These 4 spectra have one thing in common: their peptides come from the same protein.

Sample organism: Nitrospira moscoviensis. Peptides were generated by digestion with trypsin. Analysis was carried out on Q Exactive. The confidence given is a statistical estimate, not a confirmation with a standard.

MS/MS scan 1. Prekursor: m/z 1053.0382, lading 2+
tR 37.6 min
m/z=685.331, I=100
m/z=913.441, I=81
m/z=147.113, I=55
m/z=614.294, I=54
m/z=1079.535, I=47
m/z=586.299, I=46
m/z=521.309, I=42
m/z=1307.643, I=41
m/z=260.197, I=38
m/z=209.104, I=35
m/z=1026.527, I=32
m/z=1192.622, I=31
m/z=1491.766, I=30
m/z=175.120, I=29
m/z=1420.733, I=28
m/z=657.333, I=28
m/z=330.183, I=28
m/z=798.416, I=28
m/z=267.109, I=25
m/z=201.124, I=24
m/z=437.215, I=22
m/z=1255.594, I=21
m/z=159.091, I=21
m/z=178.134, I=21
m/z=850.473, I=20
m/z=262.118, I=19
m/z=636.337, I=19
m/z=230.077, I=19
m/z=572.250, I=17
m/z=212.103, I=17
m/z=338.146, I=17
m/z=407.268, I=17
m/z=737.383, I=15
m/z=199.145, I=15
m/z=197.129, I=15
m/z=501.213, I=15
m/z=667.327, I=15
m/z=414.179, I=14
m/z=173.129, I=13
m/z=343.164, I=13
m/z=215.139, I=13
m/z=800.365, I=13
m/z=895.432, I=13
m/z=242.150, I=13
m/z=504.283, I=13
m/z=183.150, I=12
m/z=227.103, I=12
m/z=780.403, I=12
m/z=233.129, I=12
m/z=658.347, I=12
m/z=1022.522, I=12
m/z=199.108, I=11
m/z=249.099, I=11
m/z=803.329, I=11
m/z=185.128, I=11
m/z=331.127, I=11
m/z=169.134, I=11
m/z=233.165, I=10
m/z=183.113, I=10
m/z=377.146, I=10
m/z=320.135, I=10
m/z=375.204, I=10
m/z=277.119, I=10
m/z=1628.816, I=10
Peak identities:
y_1 +K	147.113
y_2 +I	260.197
y_3 +F	407.268
y_4 +N	521.309
y_5 +D	636.337
y_6 +T	737.383
y_7 +L	850.473
y_9 +GD	1022.522
y_10 +G	1079.535
y_11 +I	1192.622
y_12 +D	1307.643
y_13 +L	1420.733
y_14 +A	1491.766
y_15 +H	1628.816
b_2 +LS	201.124
b_5 +FEH	614.294
b_6 +A	685.331
b_7 +L	798.416
b_8 +D	913.441
b_9 +I	1026.527
b_12 +GGD	1255.594
y_4-NH3	504.283
b_2-H2O	183.113
b_3-H2O	330.183
b_6-H2O	667.327
b_7-H2O	780.403
b_8-H2O	895.432
a_2	173.129
a_5	586.299
a_6	657.333
int(AL)	185.128
int(LT-H2O)	197.129
int(HA)	209.104
int(LT)	215.139
int(DN)	230.077
int(EH-H2O)	249.099
int(NF)	262.118
int(EH)	267.109
int(FE)	277.119
int(EHA-H2O)	320.135
int(TDN)	331.127
int(EHA)	338.146
int(DIGG)	343.164
int(NFI)	375.204
int(DNF)	377.146
int(FEH)	414.179
int(HALD)	437.215
int(SFEH)	501.213
Ranked matches:
1. LSFEHALDIGGDLTDNFIK (99%)

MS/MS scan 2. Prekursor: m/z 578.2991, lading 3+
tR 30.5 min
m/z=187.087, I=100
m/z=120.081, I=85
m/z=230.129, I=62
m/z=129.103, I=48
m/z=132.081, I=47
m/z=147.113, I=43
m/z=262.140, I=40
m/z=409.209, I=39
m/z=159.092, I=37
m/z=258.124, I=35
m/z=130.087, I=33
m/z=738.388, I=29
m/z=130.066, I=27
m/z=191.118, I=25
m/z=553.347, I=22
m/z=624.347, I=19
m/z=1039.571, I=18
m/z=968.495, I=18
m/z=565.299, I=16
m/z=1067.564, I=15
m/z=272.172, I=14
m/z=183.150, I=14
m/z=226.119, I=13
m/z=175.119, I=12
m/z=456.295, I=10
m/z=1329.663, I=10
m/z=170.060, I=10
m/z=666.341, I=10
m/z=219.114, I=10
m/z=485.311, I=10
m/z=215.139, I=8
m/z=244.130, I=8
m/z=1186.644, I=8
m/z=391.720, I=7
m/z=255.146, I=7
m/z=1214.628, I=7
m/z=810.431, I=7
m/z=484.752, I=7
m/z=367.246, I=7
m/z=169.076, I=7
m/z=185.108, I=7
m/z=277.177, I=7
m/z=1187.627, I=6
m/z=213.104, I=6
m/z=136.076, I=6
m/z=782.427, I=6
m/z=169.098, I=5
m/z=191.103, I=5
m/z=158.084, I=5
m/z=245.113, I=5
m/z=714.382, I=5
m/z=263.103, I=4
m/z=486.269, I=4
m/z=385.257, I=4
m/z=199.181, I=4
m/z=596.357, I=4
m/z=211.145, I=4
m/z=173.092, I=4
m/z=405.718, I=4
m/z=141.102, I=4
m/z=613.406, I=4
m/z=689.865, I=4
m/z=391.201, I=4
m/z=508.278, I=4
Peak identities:
y_1 +K	147.113
y_2 +D	262.140
y_3 +F	409.209
y_4 +V	508.278
y_5 +G	565.299
y_6 +T	666.341
y_11^2	689.865
y_12^2 +P	738.388
b_2 +AW	258.124
y_1-H2O	129.103
y_1-NH3	130.087
y_2-H2O	244.130
y_2-NH3	245.113
y_3-H2O	391.201
a_2	230.129
int(PI-CO)	183.150
int(PI)	211.145
int(FD)	263.103
int(PIR)	367.246
int(PIRQE)	624.347
int(PIRQEW)	810.431
immonium F	120.081
immonium W	159.092
Ranked matches:
1. AWPIRQEWTGVFDK (98%)

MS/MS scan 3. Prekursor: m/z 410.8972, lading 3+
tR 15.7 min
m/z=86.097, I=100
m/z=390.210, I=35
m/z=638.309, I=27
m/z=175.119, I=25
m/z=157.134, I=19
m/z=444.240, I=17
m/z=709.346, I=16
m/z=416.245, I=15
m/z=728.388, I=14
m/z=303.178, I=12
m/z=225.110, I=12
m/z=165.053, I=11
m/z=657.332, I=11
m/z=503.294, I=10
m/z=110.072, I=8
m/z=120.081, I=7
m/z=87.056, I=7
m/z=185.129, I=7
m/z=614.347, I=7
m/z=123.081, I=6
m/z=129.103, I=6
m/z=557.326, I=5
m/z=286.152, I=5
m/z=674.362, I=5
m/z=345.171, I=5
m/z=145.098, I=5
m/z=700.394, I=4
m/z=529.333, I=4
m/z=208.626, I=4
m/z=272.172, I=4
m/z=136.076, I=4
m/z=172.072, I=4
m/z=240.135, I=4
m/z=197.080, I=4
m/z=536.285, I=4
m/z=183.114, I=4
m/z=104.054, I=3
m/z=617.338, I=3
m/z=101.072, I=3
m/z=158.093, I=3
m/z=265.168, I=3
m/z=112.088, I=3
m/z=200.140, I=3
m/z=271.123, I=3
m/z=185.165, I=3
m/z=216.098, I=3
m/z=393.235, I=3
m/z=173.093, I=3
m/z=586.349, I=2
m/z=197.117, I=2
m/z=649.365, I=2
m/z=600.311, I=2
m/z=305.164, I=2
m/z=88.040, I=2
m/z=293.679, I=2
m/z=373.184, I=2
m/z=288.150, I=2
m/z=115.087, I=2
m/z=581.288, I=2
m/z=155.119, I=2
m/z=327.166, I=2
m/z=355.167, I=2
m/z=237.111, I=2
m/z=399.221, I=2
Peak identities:
y_1 +R	175.119
y_2 +Q	303.178
y_3 +S	390.210
y_4 +L	503.294
y_5 +N	617.338
y_6 +G	674.362
b_2 +MR	288.150
b_3 +G	345.171
b_4 +V	444.240
b_5 +L	557.326
b_6 +G	614.347
b_7 +N	728.388
y_1-NH3	158.093
y_2-NH3	286.152
y_3-NH3	373.184
y_5-NH3	600.311
y_6-NH3	657.332
b_2-NH3	271.123
a_4	416.245
a_5	529.333
a_6	586.349
a_7	700.394
int(GN)	172.072
int(SQ)	216.098
immonium L/I	86.097
immonium N	87.056
immonium Q	101.072
immonium M	104.054
immonium R-NH3	112.088
Ranked matches:
1. MRGVLGNLSQR (99%)

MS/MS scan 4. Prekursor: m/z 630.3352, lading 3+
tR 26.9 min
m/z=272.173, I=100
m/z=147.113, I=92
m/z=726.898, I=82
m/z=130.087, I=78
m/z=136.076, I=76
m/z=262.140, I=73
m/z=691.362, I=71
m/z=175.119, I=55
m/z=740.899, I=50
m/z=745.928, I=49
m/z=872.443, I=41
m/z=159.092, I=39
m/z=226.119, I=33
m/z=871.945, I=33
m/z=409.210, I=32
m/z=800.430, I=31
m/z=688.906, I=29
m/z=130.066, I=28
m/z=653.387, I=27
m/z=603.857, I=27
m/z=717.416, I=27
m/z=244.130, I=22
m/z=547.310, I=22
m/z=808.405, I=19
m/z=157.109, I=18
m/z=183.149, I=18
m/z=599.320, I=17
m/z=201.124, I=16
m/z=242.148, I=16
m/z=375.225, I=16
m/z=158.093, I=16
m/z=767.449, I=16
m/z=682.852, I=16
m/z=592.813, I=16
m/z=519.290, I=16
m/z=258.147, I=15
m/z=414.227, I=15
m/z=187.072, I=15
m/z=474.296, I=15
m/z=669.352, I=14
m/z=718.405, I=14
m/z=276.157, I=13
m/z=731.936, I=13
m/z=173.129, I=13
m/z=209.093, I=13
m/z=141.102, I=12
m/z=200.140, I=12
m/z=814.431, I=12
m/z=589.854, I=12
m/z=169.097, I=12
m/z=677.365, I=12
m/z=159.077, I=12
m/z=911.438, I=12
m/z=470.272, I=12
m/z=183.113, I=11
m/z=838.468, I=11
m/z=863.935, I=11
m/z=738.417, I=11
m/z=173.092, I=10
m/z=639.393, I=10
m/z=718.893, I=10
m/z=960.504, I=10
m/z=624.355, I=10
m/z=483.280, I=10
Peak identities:
y_1 +K	147.113
y_2 +D	262.140
y_3 +F	409.210
b_3 +RAW	414.227
b_8^2	519.290
b_11^2 +WTG	691.362
b_12^2 +V	740.899
b_13^2 +F	814.431
b_14^2 +D	871.945
y_1-NH3	130.087
y_2-H2O	244.130
b_11-NH3^2	682.852
int(TGV)	258.147
immonium W	159.092
b_14^2 iso1	872.443
Ranked matches:
1. RAWPIRQEWTGVFDK (99%)

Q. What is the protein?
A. ATP synthase gamma chain (atpG, A0A0K2G6Y5).

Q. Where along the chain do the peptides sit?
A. MRGVLGNLSQR (49-59), RAWPIRQEWTGVFDK (129-143), AWPIRQEWTGVFDK (130-143), LSFEHALDIGGDLTDNFIK (144-162).

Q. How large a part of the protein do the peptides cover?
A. The peptides cover 45 of the 292 residues, i.e. 15%.